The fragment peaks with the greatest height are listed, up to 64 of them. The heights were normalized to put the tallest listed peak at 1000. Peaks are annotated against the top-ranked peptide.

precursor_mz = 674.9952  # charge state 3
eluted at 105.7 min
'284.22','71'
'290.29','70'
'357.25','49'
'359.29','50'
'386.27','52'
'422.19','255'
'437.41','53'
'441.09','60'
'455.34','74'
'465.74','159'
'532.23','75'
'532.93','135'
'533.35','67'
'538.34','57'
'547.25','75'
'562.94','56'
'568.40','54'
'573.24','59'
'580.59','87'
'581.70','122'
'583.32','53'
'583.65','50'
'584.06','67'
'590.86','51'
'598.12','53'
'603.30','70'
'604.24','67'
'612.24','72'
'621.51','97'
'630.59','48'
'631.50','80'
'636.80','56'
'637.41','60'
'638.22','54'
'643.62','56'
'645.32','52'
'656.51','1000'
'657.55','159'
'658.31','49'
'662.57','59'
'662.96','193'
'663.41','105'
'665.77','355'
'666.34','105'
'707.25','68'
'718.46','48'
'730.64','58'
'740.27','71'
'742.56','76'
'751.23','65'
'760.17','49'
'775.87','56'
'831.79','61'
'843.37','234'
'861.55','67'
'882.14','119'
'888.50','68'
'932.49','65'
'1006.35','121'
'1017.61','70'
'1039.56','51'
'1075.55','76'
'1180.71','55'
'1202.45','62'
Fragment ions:
mz,ion
455.34,y5
583.32,y6
843.37,y8
422.19,y8^2+
465.74,y9^2+
1017.61,y10
532.23,b5
663.41,b6
1006.35,b9
547.25,b10^2+
1180.71,b11
590.86,b11^2+
645.32,b6-H2O
581.70,b11-H2O^2+
Potential peptides:
* IGIFTMDDISSPYQPGGPK (prob. 90%)
Mass error: -6.4 ppm
Explained intensity: 24%
Bond coverage: 7 of 18
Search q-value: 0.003
Protein match: Uncharacterized protein (AB1Y20_013387, A0AB34IGJ4)
Residues: 72-90
Organism: Prymnesium parvum
Stretches of unproven order: I1-T5, D7-I9, P12-Y13, P15-K19

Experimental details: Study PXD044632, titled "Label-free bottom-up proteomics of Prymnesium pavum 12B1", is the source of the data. The biological source of the sample is Prymnesium parvum. Sample details: strain: 12B1; material: lyophilized cell pellet; extract: tryptic peptides (urea/SDS lysate). The protease used was trypsin. Measured on Orbitrap Fusion (CID). The fragment scans are low resolution (about ±0.5 m/z).